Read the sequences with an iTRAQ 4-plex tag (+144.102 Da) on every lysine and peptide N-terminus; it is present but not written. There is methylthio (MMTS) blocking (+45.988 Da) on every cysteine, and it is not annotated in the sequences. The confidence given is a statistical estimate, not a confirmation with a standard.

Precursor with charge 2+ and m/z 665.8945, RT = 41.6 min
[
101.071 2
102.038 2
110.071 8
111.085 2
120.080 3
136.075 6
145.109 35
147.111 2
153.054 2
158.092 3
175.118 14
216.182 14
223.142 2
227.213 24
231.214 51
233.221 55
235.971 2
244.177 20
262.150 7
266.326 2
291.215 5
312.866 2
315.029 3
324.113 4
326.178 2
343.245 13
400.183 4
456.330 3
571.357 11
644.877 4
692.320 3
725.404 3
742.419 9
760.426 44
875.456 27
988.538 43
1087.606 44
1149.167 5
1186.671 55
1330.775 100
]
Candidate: VVIDGNLITSR, 0.99
Molecular formula: C55[13C]3H103N16[15N]O18
Calculated mass: 1329.7738 Da
Precursor mass error: +0.5 ppm
Bonds covered: 7 of 10
Neutral mass: 1329.774 Da
Peak annotations: {"cleaved tag": 145.109, "y1-NH3": 158.092, "y1": 175.118, "a1": 216.182, "b1": 244.177, "y2": 262.150, "b2": 343.245, "int IDGN": 400.183, "b3": 456.330, "b4": 571.357, "b6": 742.419, "y7": 760.426, "y8": 875.456, "y9": 988.538, "y10": 1087.606, "precursor": 1330.775}

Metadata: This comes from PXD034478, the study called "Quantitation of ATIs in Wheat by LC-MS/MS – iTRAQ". The study covers Triticum aestivum and Triticum turgidum subsp. durum. Experimental condition: material: wholemeal flour (grain); extract: total extractable protein (50% 1-propanol, Tris-HCl, DTT), tryptic peptides; itraq mix: control cultivar (114, 116) and ATI-silenced line (115, 117). The digest was prepared with trypsin. Mass spectrometer: Q Exactive HF.